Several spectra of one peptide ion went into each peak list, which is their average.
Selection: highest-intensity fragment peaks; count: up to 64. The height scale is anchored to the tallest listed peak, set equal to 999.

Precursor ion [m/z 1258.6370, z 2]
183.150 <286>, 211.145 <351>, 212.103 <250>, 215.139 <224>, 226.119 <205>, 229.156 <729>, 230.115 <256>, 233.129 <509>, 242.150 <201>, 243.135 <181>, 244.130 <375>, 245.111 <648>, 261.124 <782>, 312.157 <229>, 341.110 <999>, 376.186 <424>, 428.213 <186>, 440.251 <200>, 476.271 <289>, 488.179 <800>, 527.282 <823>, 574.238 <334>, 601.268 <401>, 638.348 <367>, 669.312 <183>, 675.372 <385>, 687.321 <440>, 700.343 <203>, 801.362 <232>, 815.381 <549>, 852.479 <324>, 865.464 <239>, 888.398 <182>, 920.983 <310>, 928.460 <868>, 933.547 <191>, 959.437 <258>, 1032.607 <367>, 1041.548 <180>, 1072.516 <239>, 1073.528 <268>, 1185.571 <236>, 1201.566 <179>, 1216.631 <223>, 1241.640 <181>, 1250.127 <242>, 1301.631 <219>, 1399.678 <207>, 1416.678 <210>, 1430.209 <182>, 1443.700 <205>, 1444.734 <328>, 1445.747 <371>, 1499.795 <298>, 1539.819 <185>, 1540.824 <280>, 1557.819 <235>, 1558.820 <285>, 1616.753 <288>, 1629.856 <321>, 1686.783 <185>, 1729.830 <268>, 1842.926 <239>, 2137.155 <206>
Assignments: y2-18 at 244.130 | y2-17 at 245.111 | y4 at 476.271 | y6 at 675.372 | b7 at 888.398 | b8 at 959.437 | b9 at 1072.516 | b9+i at 1073.528 | b21^2 at 1185.571 | b10 at 1201.566 | y11 at 1216.631 | p-17^2 at 1250.127 | y13 at 1444.734 | y13+i at 1445.747 | y14-18 at 1539.819 | y14-17 at 1540.824 | y14 at 1557.819 | y14+i at 1558.820
Ranking:
1. FFNEVNHAIEVDEALLAQTLDK (confidence 0.90)
Modifications: none; Elemental formula: C113H174N28O37; Bond coverage: 8 of 21; From protein: RecBCD enzyme subunit RecD (recD, P04993); Residues: 122-143; Protein's organism: Escherichia coli

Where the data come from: Source species: Escherichia coli. For these spectra the fragmentation method was HCD.